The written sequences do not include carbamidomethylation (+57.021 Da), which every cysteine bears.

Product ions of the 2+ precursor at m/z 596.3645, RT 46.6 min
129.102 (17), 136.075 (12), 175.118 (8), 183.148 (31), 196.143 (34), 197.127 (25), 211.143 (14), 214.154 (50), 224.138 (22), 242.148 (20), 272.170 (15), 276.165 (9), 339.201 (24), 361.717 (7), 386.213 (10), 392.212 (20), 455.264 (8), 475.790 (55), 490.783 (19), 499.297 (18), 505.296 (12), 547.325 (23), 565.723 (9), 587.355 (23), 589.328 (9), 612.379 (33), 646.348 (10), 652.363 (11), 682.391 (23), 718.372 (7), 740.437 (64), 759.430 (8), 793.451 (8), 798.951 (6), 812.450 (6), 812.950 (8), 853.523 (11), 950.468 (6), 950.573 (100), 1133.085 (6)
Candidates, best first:
* QLPIQLINPR (confidence 0.99)
Modified residues: none; Elemental formula: C54H94N16O14; Precursor error: +0.8 ppm; Explained intensity: 62%; Backbone bonds with an ion: 8 of 9; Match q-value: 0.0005; Source protein: ESX-1 secretion system protein EccE1 (eccE1, A0QNL0); Protein positions: 444-453; Stretches of unproven order: Q1-L2
Explained peaks:
- y1, 175.118
- y2, 272.170
- y3, 386.213
- y4, 499.297
- y5, 612.379
- y6, 740.437
- y7, 853.523
- y8, 950.573
- y8^2, 475.790
- b2, 242.148
- b3, 339.201
- b2-H2O, 224.138
- a2, 214.154
- p-H2O^2, 587.355
- int(LP-CO), 183.148
- int(LP), 211.143

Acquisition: The origin of the sample is Mycolicibacterium smegmatis. FLAG pull-downs were used to find interaction partners of the essential transcription factor CarD and of ApeB in Mycobacterium smegmatis. Eluates from CarD-FLAG, ApeB-FLAG and untagged wild-type strains were analysed at exponential and stationary growth phase, one run each. Peptides were generated by digestion with trypsin. Spectra from Orbitrap Fusion Lumos, fragmentation method HCD.